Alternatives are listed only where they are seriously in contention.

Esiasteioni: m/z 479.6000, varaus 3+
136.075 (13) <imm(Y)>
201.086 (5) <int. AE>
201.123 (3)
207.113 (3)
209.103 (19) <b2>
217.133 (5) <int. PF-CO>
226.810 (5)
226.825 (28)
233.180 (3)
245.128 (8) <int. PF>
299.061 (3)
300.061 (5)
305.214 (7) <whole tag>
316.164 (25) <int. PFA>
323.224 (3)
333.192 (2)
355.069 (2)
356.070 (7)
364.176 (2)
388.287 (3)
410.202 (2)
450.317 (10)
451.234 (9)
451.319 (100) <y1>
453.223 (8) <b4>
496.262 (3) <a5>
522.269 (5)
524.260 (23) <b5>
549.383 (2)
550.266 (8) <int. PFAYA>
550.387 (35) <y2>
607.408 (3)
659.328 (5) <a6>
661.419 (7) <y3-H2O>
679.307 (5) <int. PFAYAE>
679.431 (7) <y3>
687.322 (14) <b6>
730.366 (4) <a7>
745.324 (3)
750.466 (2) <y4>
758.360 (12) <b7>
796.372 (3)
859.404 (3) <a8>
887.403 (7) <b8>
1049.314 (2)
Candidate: AHPFAYAEVK[TMTpro]
P(correct): 99%
Molecular formula: C62[13C]7H102N14[15N]2O17 | Precursor mass error: -0.2 ppm | Share of listed intensity explained: 75% | Backbone bonds with an ion: 7 of 9 | Source protein: Acyl-coenzyme A dehydrogenase (Bd2174, Q6ML47) | Position in protein: 525-534 | Order taken from the database: A1-H2, P3-F4

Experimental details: enzyme=trypsin. Instrument used: Orbitrap Fusion Lumos.